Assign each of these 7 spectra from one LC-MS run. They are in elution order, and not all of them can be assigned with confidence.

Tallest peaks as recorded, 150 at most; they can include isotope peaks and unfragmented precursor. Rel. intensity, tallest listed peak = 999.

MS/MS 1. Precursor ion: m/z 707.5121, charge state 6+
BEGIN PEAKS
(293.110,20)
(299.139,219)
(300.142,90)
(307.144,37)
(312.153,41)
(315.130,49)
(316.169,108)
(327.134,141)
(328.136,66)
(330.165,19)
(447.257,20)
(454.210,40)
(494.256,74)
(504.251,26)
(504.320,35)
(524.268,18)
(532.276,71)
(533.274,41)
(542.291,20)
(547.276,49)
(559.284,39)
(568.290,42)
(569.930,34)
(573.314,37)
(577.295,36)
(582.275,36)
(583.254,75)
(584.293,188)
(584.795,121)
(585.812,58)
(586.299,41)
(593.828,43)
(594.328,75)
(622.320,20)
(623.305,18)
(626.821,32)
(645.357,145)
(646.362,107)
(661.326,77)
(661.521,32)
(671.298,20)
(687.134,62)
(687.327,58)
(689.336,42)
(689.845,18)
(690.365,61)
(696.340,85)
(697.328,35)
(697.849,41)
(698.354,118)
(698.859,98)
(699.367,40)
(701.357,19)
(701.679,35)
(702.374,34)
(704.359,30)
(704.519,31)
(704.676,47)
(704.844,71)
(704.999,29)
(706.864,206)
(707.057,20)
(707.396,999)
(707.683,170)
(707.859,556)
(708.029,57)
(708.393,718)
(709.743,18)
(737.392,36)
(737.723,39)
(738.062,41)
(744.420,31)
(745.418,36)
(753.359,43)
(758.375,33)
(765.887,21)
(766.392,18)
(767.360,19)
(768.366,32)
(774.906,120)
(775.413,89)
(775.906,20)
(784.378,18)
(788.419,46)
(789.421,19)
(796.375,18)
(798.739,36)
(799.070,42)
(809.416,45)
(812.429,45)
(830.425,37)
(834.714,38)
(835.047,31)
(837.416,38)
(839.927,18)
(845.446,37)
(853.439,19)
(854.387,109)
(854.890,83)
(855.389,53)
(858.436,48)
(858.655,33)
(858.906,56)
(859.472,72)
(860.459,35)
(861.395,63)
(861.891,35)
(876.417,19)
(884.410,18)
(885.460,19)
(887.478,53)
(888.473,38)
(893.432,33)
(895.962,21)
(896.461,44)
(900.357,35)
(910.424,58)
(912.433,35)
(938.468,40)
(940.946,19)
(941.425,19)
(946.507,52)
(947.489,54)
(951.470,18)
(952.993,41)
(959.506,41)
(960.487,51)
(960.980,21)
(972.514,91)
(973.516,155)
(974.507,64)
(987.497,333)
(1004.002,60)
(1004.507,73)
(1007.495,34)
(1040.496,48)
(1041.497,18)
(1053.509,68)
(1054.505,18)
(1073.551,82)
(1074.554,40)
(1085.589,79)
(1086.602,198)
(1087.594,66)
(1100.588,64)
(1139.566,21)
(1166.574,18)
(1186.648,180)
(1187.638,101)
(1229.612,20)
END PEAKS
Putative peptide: HLTELLNNDHGVKPAVNQVEWHPEYHQDELLEFC(+57.02)K selected as M+1
ID confidence: medium
Also possible: HLTELLNNDHGVKPAVN(+0.98)QVEWHPEYHQDELLEFC(+57.02)K, very low; HLTELLNN(+0.98)DHGVKPAVNQVEWHPEYHQDELLEFC(+57.02)K, very low
A deamidated peptide is hard to tell from a heavier isotope of the unmodified one.
Organism: Psylliodes chrysocephalus
Explained peaks (first sequence): 307.144 y2, 454.210 y3, 569.930 y13(3+), 582.275 y9-H2O(2+), 583.254 y4, 594.328 b5, 696.340 y5, 704.519 precursor-NH3(6+), 796.375 y18(3+), 809.416 y6, 854.387 y13(2+), 854.890 y13(2+) isotope, 855.389 y13(2+) 2nd isotope, 938.468 y7, 1053.509 y8, 1054.505 y8 isotope

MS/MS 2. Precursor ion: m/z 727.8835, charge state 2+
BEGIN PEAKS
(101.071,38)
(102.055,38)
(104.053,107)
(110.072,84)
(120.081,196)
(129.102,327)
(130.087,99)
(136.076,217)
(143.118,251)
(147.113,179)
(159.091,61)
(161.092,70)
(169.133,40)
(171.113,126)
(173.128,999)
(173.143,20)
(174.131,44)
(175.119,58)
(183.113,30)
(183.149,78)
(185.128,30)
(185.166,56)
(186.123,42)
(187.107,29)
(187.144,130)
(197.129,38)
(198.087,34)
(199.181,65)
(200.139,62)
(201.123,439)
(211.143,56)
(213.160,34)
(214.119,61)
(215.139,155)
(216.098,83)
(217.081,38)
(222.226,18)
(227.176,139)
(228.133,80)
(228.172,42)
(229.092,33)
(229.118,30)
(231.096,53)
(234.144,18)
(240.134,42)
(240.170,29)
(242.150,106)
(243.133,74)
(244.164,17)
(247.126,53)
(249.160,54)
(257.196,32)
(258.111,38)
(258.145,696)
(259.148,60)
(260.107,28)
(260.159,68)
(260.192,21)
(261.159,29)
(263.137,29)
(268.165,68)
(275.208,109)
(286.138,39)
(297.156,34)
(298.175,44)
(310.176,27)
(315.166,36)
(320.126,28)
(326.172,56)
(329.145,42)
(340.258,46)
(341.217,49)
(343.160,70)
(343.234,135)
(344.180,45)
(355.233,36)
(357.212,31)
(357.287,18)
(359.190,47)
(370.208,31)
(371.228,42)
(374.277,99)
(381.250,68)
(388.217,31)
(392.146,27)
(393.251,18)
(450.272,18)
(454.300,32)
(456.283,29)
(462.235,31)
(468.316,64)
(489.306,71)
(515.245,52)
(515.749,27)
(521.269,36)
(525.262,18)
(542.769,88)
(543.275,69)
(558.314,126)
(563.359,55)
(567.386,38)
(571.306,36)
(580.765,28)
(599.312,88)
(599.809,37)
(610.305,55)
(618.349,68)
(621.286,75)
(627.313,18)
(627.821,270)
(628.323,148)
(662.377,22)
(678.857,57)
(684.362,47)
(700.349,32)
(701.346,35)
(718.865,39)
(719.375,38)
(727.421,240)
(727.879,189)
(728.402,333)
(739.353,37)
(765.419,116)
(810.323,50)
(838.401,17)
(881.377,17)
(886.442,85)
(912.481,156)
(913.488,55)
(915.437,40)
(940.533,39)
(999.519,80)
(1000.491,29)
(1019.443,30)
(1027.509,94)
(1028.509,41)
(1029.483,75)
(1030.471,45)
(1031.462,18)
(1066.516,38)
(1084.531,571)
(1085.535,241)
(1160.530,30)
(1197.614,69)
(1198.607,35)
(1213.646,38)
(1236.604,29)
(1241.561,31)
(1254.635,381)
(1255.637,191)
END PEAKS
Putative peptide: SLGLGDFFEDVKK
ID confidence: high
Monoisotopic mass: 1453.7453 Da
Intensity explained: 58%
Organism: Psylliodes chrysocephalus
Explained peaks: 102.055 Imm-E, 120.081 Imm-F, 129.102 y1-H2O, 130.087 y1-NH3, 143.118 int. LG-CO, 147.113 y1, 171.113 int. LG, 173.128 a2, 174.131 a2 isotope, 183.113 b2-H2O, 201.123 b2, 228.133 int. GLG, 228.172 int. VK, 240.134 b3-H2O, 257.196 y2-H2O, 258.145 b3, 259.148 b3 isotope, 275.208 y2, 286.138 int. LGD, 320.126 int. GDF, 341.217 int. LGLG, 343.160 int. GLGD, 343.234 a4, 371.228 b4, 374.277 y3, 392.146 int. FED, 489.306 y4, 525.262 b6-H2O, 542.769 y9(2+), 543.275 y9(2+) isotope, 599.312 y10(2+), 599.809 y10(2+) isotope, 618.349 y5, 627.821 y11(2+), 628.323 y11(2+) isotope, 684.362 y12(2+), 727.879 precursor(2+), 765.419 y6, 912.481 y7, 913.488 y7 isotope, 1027.509 y8, 1028.509 y8 isotope, 1066.516 y9-H2O, 1084.531 y9, 1085.535 y9 isotope, 1197.614 y10, 1198.607 y10 isotope, 1254.635 y11, 1255.637 y11 isotope

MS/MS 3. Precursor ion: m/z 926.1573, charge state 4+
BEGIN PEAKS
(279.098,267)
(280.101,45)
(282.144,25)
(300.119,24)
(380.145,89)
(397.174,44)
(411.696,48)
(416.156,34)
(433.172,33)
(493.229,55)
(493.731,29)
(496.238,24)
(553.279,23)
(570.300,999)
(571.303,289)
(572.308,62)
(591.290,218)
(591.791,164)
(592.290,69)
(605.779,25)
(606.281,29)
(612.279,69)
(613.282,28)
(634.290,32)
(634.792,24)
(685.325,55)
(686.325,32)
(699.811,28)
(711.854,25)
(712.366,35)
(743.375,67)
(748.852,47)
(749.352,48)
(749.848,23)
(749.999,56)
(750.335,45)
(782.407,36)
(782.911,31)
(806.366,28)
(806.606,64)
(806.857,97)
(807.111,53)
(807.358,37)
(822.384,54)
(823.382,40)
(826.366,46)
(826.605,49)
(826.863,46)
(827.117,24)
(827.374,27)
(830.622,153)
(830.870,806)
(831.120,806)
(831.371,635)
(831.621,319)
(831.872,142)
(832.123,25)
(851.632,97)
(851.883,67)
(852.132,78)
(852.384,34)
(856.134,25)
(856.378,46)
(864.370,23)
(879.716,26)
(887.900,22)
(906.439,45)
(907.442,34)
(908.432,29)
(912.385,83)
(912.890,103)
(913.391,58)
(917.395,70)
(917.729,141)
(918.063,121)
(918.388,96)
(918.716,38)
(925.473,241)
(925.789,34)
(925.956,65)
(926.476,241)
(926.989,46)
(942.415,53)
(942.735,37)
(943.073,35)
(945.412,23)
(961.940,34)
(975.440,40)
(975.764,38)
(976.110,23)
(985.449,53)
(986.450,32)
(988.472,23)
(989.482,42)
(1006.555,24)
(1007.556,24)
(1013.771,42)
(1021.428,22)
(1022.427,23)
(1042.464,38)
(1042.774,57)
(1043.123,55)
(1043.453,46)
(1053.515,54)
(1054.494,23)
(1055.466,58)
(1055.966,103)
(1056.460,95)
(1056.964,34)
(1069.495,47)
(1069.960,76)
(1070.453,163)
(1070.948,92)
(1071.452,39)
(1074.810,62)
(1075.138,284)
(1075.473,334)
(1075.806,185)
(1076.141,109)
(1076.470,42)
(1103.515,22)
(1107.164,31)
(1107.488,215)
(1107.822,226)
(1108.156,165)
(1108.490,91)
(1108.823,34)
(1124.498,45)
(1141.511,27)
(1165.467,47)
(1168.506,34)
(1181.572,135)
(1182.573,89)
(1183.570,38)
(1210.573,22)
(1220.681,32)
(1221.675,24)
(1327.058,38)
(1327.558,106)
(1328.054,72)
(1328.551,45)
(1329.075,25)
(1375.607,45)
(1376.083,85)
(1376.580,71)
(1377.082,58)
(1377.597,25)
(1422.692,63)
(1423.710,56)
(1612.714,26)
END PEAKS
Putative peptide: YDTPPSDVSQNTFHGMFYDWEPVYHDPPSNR selected as M+3
ID confidence: fairly high
Monoisotopic mass: 3697.5845 Da
Intensity explained: 57%
Organism: Psylliodes chrysocephalus
Explained peaks: 279.098 b2, 280.101 b2 isotope, 282.144 int. PPS, 300.119 int. PSD, 380.145 b3, 397.174 int. PPSD, 411.696 y7(2+), 416.156 int. YHD, 493.229 y8(2+), 493.731 y8(2+) isotope, 496.238 int. PPSDV, 553.279 y5-NH3, 570.300 y5, 571.303 y5 isotope, 572.308 y5 2nd isotope, 591.290 y10(2+), 591.791 y10(2+) isotope, 592.290 y10(2+) 2nd isotope, 612.279 int. PVYHD, 613.282 int. PVYHD isotope, 685.325 y6, 686.325 y6 isotope, 748.852 y12(2+), 749.352 y12(2+) isotope, 749.848 y12(2+) 2nd isotope, 806.366 y13(2+), 822.384 y7, 823.382 y7 isotope, 830.622 y28(4+), 830.870 y28(4+) isotope, 831.120 y28(4+) 2nd isotope, 831.371 y28(4+) 3rd isotope, 887.900 y14(2+), 985.449 y8, 986.450 y8 isotope, 1042.464 y26(3+), 1055.466 y17(2+), 1055.966 y17(2+) isotope, 1056.460 y17(2+) 2nd isotope, 1056.964 y17(2+) 3rd isotope, 1074.810 y27(3+), 1075.138 y27(3+) isotope, 1075.473 y27(3+) 2nd isotope, 1075.806 y27(3+) 3rd isotope, 1107.164 y28(3+), 1107.488 y28(3+) isotope, 1107.822 y28(3+) 2nd isotope, 1108.156 y28(3+) 3rd isotope, 1181.572 y10, 1182.573 y10 isotope, 1183.570 y10 2nd isotope

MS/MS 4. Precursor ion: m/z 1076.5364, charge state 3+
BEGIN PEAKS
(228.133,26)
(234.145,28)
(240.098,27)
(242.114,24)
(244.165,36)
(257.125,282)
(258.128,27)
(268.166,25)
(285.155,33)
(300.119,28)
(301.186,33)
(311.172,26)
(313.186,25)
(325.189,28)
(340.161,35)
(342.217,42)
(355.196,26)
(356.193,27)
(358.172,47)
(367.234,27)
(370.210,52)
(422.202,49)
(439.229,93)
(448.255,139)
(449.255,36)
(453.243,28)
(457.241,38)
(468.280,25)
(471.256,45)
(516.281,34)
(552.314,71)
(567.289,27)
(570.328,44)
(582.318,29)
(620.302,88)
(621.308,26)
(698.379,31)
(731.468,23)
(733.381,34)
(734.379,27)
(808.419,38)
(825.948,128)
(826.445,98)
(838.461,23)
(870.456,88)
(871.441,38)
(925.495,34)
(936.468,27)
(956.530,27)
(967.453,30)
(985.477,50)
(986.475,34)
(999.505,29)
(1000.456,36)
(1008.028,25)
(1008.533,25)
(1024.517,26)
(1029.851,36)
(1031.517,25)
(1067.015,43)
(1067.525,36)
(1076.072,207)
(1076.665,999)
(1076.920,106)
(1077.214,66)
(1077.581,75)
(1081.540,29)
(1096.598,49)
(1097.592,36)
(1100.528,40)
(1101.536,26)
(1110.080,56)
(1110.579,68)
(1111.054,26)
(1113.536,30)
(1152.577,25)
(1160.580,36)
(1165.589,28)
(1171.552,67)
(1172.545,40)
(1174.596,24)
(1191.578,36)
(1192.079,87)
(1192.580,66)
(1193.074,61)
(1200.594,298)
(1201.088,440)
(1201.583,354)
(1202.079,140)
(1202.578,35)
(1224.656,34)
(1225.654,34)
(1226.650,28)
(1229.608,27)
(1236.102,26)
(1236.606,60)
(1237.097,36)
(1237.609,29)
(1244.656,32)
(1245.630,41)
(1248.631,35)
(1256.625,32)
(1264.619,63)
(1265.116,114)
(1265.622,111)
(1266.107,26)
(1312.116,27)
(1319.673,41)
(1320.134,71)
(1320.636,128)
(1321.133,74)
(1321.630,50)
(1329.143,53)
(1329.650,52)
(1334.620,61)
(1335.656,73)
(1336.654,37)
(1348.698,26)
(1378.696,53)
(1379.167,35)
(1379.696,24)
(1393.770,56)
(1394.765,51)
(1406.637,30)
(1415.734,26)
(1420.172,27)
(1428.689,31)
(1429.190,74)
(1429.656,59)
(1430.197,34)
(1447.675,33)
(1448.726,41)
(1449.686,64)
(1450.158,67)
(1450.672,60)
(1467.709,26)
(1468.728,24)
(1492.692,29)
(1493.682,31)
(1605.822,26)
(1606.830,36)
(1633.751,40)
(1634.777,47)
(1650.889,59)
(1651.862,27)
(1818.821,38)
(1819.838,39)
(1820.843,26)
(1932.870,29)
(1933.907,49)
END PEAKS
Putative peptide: GQAITVQGAPGSLLNGQGELYWDHIGDFGPK selected as M+2
ID confidence: fairly high
Also possible: GQAITVQGAPGSLLN(+0.98)GQGELYWDHIGDFGPK selected as M+1, very low
A deamidated peptide is hard to tell from a heavier isotope of the unmodified one.
Monoisotopic mass: 3224.5891 Da
Intensity explained: 46%
Organism: Psylliodes chrysocephalus
Explained peaks (first sequence): 228.133 int. VQ, 240.098 b3-NH3, 242.114 int. PGS, 244.165 y2, 257.125 b3, 258.128 b3 isotope, 285.155 int. VQG, 301.186 y3, 313.186 int. QAI, 355.196 int. PGSL, 356.193 int. VQGA, 370.210 b4, 448.255 y4, 449.255 y4 isotope, 453.243 b5-H2O, 468.280 int. PGSLL, 471.256 b5, 552.314 b6-H2O, 570.328 b6, 620.302 y6, 621.308 y6 isotope, 698.379 b7, 733.381 y7, 734.379 y7 isotope, 808.419 b9-H2O, 870.456 y8, 967.453 y9-H2O, 985.477 y9, 986.475 y9 isotope, 1171.552 y10, 1191.578 y22-H2O(2+), 1192.079 y22-NH3(2+), 1192.580 y22-NH3(2+) isotope, 1193.074 y22-NH3(2+) 2nd isotope, 1200.594 y22(2+), 1201.088 y22(2+) isotope, 1201.583 y22(2+) 2nd isotope, 1202.079 y22(2+) 3rd isotope, 1236.102 y23(2+), 1236.606 y23(2+) isotope, 1264.619 y24(2+), 1265.116 y24(2+) isotope, 1265.622 y24(2+) 2nd isotope, 1320.134 y25-NH3(2+), 1320.636 y25-NH3(2+) isotope, 1321.133 y25-NH3(2+) 2nd isotope, 1321.630 y25-NH3(2+) 3rd isotope, 1334.620 y11, 1420.172 y27-NH3(2+), 1428.689 y27(2+), 1429.190 y27(2+) isotope, 1447.675 y12, 1633.751 y14, 1818.821 y16, 1819.838 y16 isotope, 1820.843 y16 2nd isotope, 1932.870 y17

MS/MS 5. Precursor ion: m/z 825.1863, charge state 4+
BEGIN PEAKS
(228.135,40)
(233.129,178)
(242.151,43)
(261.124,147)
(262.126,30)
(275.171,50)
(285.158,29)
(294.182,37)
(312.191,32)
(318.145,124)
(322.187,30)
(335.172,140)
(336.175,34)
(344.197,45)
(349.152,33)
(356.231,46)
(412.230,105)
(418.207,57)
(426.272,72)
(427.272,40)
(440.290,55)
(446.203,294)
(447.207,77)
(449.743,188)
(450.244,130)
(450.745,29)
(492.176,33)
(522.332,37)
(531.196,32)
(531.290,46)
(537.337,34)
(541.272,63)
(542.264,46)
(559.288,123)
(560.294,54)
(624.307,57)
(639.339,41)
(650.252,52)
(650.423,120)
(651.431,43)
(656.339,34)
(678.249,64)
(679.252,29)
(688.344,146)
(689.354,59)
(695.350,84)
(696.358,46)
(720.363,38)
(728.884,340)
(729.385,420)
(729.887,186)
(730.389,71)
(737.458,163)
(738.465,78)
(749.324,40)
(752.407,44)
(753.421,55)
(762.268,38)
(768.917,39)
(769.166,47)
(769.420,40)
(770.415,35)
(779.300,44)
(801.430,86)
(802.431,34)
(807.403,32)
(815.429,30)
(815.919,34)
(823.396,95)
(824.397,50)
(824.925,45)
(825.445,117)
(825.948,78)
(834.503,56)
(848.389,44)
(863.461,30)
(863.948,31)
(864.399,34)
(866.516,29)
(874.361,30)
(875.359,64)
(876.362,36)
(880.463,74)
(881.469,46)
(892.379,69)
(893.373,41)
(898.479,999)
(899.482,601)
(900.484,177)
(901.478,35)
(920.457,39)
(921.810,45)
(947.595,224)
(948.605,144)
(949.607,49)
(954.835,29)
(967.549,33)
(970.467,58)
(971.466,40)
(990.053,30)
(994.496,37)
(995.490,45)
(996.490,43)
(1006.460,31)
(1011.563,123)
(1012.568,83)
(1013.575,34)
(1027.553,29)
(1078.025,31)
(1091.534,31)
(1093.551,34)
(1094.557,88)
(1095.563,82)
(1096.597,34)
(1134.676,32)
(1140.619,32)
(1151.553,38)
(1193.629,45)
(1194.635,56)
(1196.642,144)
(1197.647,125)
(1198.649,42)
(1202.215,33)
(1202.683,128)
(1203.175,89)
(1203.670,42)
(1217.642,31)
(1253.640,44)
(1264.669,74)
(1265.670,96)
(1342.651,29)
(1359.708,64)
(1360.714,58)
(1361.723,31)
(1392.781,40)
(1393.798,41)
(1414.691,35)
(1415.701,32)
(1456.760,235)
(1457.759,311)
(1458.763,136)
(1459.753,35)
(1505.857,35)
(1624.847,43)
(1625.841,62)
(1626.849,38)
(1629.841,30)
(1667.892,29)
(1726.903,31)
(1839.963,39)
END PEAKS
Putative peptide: ITFDDNWPSIKPTLPIPYGQLPIFEHAGK selected as M+3
ID confidence: fairly high
Monoisotopic mass: 3293.7125 Da
Intensity explained: 56%
Organism: Psylliodes chrysocephalus
Explained peaks: 275.171 y3, 294.182 int. PTL-H2O, 312.191 int. PTL, 318.145 int. PYG, 344.197 b3-H2O, 349.152 int. YGQ, 412.230 y4, 426.272 int. PSIK, 427.272 int. PSIK isotope, 440.290 int. IKPT, 446.203 int. PYGQ, 447.207 int. PYGQ isotope, 449.743 y8(2+), 450.244 y8(2+) isotope, 450.745 y8(2+) 2nd isotope, 492.176 int. FDDN, 522.332 int. PTLPI, 541.272 y5, 559.288 int. PYGQL, 560.294 int. PYGQL isotope, 656.339 int. PIPYGQ, 688.344 y6, 695.350 int. PIFEHA, 696.358 int. PIFEHA isotope, 720.363 y13-NH3(2+), 728.884 y13(2+), 729.385 y13(2+) isotope, 729.887 y13(2+) 2nd isotope, 730.389 y13(2+) 3rd isotope, 801.430 y7, 802.431 y7 isotope, 875.359 b7-NH3, 876.362 b7-NH3 isotope, 880.463 y8-H2O, 881.469 y8-H2O isotope, 892.379 b7, 898.479 y8, 899.482 y8 isotope, 900.484 y8 2nd isotope, 1011.563 y9, 1012.568 y9 isotope, 1013.575 y9 2nd isotope, 1196.642 y11, 1197.647 y11 isotope, 1198.649 y11 2nd isotope, 1359.708 y12, 1360.714 y12 isotope, 1361.723 y12 2nd isotope, 1414.691 b12, 1415.701 b12 isotope, 1456.760 y13, 1457.759 y13 isotope, 1458.763 y13 2nd isotope

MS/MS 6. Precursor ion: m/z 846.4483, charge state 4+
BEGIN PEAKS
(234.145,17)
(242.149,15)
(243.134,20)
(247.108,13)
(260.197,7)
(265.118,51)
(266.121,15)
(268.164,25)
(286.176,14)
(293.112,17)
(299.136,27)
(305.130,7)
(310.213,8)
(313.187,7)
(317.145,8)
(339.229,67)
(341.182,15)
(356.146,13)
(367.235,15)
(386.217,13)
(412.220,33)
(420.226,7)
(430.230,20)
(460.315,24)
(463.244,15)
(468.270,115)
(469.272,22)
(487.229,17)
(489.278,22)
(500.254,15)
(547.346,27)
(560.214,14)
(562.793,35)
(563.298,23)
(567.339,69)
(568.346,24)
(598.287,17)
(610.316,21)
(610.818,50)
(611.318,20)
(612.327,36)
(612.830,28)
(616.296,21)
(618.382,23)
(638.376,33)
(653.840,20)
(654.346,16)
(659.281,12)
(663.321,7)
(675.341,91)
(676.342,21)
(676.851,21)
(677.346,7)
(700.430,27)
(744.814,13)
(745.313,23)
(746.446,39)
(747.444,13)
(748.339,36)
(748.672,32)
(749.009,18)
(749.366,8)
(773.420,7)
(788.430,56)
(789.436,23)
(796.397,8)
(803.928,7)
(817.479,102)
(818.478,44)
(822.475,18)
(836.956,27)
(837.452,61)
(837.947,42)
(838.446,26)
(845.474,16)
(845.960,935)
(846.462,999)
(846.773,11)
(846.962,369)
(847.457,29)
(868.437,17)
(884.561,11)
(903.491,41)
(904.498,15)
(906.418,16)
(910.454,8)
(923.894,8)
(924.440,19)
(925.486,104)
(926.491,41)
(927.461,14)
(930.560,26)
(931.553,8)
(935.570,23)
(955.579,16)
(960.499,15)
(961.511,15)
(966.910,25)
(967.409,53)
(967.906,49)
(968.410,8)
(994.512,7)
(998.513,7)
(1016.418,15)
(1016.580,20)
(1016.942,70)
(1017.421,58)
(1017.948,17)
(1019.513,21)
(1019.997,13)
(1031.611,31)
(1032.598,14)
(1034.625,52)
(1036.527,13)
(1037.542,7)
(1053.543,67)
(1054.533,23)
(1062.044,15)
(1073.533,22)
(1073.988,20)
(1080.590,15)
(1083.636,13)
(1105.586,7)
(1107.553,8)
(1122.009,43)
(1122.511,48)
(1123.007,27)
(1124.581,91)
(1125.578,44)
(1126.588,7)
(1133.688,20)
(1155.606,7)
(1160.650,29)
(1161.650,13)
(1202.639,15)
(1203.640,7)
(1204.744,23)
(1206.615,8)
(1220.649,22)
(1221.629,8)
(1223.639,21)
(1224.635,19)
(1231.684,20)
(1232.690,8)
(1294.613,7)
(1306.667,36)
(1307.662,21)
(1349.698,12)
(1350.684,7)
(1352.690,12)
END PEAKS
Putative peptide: SAASLGEPSGIGSPNKPDLMQLAETIAQASSLIK selected as M+1
ID confidence: fairly high
Monoisotopic mass: 3380.7497 Da
Intensity explained: 9%
Organism: Psylliodes chrysocephalus
Explained peaks: 260.197 y2, 299.136 b4-H2O, 317.145 b4, 412.220 b5-H2O, 430.230 b5, 460.315 y4, 547.346 y5, 598.287 b7-H2O, 616.296 b7, 618.382 y6, 746.446 y7, 747.444 y7 isotope, 817.479 y8, 818.478 y8 isotope, 930.560 y9, 1019.513 b21(2+), 1031.611 y10, 1160.650 y11, 1161.650 y11 isotope, 1231.684 y12, 1232.690 y12 isotope

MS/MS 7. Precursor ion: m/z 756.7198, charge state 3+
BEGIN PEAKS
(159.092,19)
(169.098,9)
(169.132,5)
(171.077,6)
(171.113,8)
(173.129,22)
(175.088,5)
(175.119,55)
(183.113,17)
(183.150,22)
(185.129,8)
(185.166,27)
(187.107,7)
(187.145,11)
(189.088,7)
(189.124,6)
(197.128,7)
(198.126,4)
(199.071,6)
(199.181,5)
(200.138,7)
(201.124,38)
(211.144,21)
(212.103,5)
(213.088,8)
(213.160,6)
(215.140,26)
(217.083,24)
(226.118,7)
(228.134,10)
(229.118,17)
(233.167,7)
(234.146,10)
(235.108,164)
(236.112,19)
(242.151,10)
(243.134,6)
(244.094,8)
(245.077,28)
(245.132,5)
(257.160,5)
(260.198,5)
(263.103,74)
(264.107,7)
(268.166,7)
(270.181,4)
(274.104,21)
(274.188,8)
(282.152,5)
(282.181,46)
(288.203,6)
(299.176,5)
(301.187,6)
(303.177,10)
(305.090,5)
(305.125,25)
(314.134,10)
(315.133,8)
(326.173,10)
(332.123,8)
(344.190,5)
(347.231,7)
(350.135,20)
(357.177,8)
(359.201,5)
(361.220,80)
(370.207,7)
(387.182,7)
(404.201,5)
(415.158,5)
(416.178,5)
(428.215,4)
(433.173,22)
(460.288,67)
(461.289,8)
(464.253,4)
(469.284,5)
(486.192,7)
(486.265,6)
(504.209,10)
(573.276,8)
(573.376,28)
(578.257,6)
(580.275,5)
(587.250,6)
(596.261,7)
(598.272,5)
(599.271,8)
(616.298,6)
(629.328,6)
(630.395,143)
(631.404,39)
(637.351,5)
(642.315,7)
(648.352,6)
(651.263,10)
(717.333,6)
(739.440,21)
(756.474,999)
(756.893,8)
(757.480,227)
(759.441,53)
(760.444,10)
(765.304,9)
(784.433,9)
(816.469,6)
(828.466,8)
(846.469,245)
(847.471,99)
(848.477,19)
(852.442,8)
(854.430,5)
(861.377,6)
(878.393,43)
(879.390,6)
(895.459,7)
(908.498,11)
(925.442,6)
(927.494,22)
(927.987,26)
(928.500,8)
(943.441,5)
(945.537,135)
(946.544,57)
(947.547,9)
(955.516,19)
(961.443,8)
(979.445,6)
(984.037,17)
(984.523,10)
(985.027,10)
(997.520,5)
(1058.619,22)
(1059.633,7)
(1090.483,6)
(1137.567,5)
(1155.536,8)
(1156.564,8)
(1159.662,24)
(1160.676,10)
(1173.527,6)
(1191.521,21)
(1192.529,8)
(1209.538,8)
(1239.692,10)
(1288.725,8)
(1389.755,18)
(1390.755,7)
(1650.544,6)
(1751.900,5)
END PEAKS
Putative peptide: DFSTAENITETLVSEGLVSVR selected as M+1
ID confidence: high
Monoisotopic mass: 2266.1329 Da
Intensity explained: 47%
Organism: Psylliodes chrysocephalus
Explained peaks: 169.098 int. VS-H2O, 171.077 int. ST-H2O, 171.113 int. GL, 175.119 y1, 185.166 int. LV-CO, 187.107 int. VS, 187.145 int. IT-CO, 189.088 int. ST, 197.128 int. IT-H2O, 199.071 int. SE-H2O, 200.138 int. NI-CO, 213.160 int. LV, 215.140 int. IT, 217.083 int. SE, 228.134 int. NI, 235.108 a2, 236.112 a2 isotope, 244.094 int. EN, 257.160 y2-NH3, 263.103 b2, 264.107 b2 isotope, 270.181 int. GLV, 274.104 int. SEG, 274.188 y2, 315.133 int. AEN, 332.123 b3-H2O, 344.190 y3-NH3, 350.135 b3, 357.177 int. ENI, 361.220 y3, 416.178 int. TAEN, 428.215 int. AENI, 433.173 b4-H2O, 460.288 y4, 461.289 y4 isotope, 504.209 b5-H2O, 573.376 y5, 630.395 y6, 631.404 y6 isotope, 651.263 b6, 759.441 y7, 760.444 y7 isotope, 765.304 b7, 828.466 y8-H2O, 846.469 y8, 847.471 y8 isotope, 848.477 y8 2nd isotope, 878.393 b8, 879.390 b8 isotope, 945.537 y9, 946.544 y9 isotope, 947.547 y9 2nd isotope, 979.445 b9, 1058.619 y10, 1090.483 b10-H2O, 1159.662 y11, 1160.676 y11 isotope, 1191.521 b11-H2O, 1192.529 b11-H2O isotope, 1209.538 b11, 1288.725 y12, 1389.755 y13, 1390.755 y13 isotope

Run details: Sample: Psylliodes chrysocephalus. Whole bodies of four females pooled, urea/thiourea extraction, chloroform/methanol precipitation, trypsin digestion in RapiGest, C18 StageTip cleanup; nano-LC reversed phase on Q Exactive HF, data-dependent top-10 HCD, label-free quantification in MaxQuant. Conditions of this sample: material: whole body, adult females (pool of 4). Proteolysis was carried out with trypsin. Fragmented using HCD.